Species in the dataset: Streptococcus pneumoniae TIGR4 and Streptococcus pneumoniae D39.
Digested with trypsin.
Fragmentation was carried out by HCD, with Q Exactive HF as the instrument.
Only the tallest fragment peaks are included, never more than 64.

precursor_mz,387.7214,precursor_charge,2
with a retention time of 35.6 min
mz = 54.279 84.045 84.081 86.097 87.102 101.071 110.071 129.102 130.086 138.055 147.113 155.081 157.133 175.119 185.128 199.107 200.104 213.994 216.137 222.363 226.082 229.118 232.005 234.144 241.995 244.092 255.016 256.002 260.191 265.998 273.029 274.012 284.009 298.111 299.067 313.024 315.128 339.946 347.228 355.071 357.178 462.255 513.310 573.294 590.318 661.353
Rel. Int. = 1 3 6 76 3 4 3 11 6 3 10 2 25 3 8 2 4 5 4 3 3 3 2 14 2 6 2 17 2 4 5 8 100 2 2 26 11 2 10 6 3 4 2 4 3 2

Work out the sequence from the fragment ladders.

Precursor m/z = 387.7214, charge = 2+, neutral mass = 773.428 Da.

y-ion ladder, read starting at the C-terminus, from H2O plus a proton (19.018):
y1 147.113: +128.095 = K
y2 234.144: +87.031 = S
y3 347.228: +113.084 = L/I
y4 462.255: +115.027 = D
y5 590.318: +128.063 = Q
y6 661.353: +71.035 = A
Step from the last y ion to MH+: 113.08 = L/I

The peptide that matches is LAQDLSK, with a calculated mass of 773.428 Da. The steps do not tell L from I, so the letters chosen there are not shown by the ladders.

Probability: 0.99
Fragment annotation: imm(Q-17) 84.045 | imm(K-17) 84.081 | imm(L/I) 86.097 | imm(L/I) iso1 87.102 | imm(Q) 101.071 | y1-18 129.102 | y1-17 130.086 | y1 147.113 | a2 157.133 | b2 185.128 | y2-18 216.137 | y2 234.144 | internal AQD 315.128 | y3 347.228 | internal QDL 357.178 | y4 462.255 | y5-17 573.294 | y5 590.318 | y6 661.353